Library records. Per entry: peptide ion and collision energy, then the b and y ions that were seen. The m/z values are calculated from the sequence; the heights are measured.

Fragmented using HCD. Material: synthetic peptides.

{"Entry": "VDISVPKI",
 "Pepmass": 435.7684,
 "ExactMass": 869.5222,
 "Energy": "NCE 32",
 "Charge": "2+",
 "peak_list": [[357.250, 100, "y3"], [215.103, 22, "b2"], [543.350, 17, "y5"], [771.461, 13, "y7"], [260.197, 12, "y2"], [656.434, 10, "y6"], [456.318, 7, "y4"], [132.102, 2, "y1"], [328.187, 2, "b3"], [415.219, 2, "b4"]]}

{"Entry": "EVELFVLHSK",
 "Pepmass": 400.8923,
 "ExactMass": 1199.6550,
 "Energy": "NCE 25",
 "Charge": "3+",
 "peak_list": [[484.288, 100, "y4"], [365.716, 86, "y6²⁺"], [583.356, 76, "y5"], [730.425, 59, "y6"], [422.258, 41, "y7²⁺"], [292.182, 38, "y5²⁺"], [371.204, 36, "y3"], [486.779, 25, "y8²⁺"], [234.145, 17, "y2"], [229.118, 10, "b2"], [242.648, 10, "y4²⁺"], [147.113, 5, "y1"], [358.161, 3, "b3"], [843.509, 3, "y7"], [536.313, 2, "y9²⁺"], [186.106, 1, "y3²⁺"], [618.313, 1, "b5"]]}

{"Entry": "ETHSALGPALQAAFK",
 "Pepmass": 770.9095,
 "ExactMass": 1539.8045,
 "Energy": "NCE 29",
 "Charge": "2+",
 "peak_list": [[902.509, 100, "y9"], [655.864, 50, "y13²⁺"], [1173.663, 49, "y12"], [1015.594, 46, "y10"], [845.488, 43, "y8"], [1086.631, 42, "y11"], [526.226, 29, "b5"], [368.156, 26, "b3"], [294.181, 25, "y2"], [639.310, 25, "b6"], [455.188, 23, "b4"], [436.255, 18, "y4"], [365.218, 17, "y3"], [564.314, 16, "y5"], [696.331, 16, "b7"], [147.113, 15, "y1"], [864.421, 12, "b9"], [677.398, 9, "y6"], [706.388, 9, "y14²⁺"], [588.804, 8, "b12²⁺"], [977.505, 8, "b10"], [1247.638, 8, "b13"], [489.256, 7, "b10²⁺"], [432.714, 6, "b9²⁺"], [553.285, 6, "b11²⁺"], [1105.564, 5, "b11"], [1176.601, 4, "b12"], [1394.706, 2, "b14"]]}

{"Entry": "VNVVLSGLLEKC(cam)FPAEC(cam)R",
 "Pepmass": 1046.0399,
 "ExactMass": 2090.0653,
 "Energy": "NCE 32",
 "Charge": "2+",
 "peak_list": [[313.187, 100, "b3"], [214.119, 59, "b2"], [632.282, 44, "y5"], [1067.476, 37, "y8"], [1196.519, 35, "y9"], [1566.740, 35, "y13"], [1309.603, 34, "y10"], [412.255, 32, "b4"], [840.416, 27, "y14²⁺"], [779.350, 25, "y6"], [1479.708, 24, "y12"], [335.150, 23, "y2"], [783.874, 22, "y13²⁺"], [889.950, 20, "y15²⁺"], [1679.824, 16, "y14"], [782.477, 13, "b8"], [996.506, 11, "y17²⁺"], [525.340, 10, "b5"], [669.393, 10, "b7"], [175.119, 8, "y1"], [1422.687, 8, "y11"], [740.358, 7, "y12²⁺"], [1312.729, 7, "b12"], [1459.798, 7, "b13"], [1024.604, 6, "b10"], [612.372, 5, "b6"], [1778.893, 3, "y15"], [464.192, 2, "y3"], [535.229, 2, "y4"], [655.305, 2, "y10²⁺"], [711.847, 2, "y11²⁺"], [895.561, 2, "b9"]]}

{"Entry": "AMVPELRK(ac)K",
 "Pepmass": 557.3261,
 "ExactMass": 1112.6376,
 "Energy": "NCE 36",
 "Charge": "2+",
 "peak_list": [[812.499, 100, "y6"], [406.753, 67, "y6²⁺"], [203.085, 58, "b2"], [147.113, 24, "y1"], [586.404, 22, "y4"], [317.218, 21, "y2"], [715.446, 10, "y5"], [911.567, 10, "y7"], [302.153, 4, "b3"], [456.287, 4, "y7²⁺"], [473.319, 3, "y3"]]}

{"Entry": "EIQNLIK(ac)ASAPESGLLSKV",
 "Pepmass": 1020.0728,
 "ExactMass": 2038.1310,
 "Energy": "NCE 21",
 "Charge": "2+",
 "peak_list": [[929.530, 100, "y9"], [1328.742, 79, "y13"], [1158.636, 73, "y12"], [1087.599, 65, "y11"], [952.546, 47, "b8"], [1000.567, 39, "y10"], [711.404, 34, "b6"], [1441.826, 32, "y14"], [598.320, 31, "b5"], [881.509, 31, "b7"], [333.213, 23, "y3"], [899.009, 22, "y17²⁺"], [1039.578, 20, "b9"], [446.297, 15, "y4"], [1110.615, 15, "b10"], [246.181, 11, "y2"], [703.435, 6, "y7"], [485.235, 5, "b4"], [1593.848, 5, "b15"], [1706.932, 4, "b16"]]}